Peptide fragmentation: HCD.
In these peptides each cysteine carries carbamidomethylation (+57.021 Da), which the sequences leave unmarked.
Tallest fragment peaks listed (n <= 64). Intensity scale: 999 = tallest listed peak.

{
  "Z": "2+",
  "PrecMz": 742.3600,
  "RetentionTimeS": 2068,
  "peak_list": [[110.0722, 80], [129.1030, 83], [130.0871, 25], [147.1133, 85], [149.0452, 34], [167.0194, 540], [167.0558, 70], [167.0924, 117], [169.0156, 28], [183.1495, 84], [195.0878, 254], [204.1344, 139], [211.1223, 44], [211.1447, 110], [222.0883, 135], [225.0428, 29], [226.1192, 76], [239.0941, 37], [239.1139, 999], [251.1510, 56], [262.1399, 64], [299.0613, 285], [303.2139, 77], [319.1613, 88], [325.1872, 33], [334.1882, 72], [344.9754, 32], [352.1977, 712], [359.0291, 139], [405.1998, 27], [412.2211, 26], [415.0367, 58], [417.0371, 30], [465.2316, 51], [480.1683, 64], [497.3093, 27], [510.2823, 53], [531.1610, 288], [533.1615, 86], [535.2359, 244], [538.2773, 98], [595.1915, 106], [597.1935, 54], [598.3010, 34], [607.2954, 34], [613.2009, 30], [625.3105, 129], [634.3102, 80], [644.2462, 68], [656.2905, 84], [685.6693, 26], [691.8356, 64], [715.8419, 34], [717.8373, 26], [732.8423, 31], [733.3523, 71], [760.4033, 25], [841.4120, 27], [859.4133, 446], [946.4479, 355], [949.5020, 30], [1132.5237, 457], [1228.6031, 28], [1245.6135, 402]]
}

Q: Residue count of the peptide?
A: Number of residues: 13.

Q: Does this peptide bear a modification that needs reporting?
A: No, none.

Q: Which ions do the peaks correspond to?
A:
* 239.1139 = b(2)
* 352.1977 = b(3)
* 1132.5237 = y(10)
* 859.4133 = y(8)
* 1245.6135 = y(11)
* 946.4479 = y(9)
* 535.2359 = y(5)
* 204.1344 = y(2)
* 625.3105 = b(5)
* 538.2773 = b(4)
* 319.1613 = y(3)
* 147.1133 = y(1)
* 656.2905 = int(PQVSED)
* 129.1030 = y(1)-H2O
* 110.0722 = imm. H
* 634.3102 = y(6)
* 226.1192 = int(PQ)
* 334.1882 = b(3)-H2O
* 733.3523 = precursor-H2O²⁺
* 691.8356 = y(12)²⁺
* 251.1510 = int(HL)
* 510.2823 = a(4)
* 211.1223 = a(2)
* 607.2954 = b(5)-H2O
* 325.1872 = int(PQV)
* 841.4120 = y(8)-H2O
* 412.2211 = int(SPQV)
* 130.0871 = y(1)-NH3

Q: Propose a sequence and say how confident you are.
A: THLWSPQVSEDGK
Est. probability: 99%
Lower-ranked matches: none close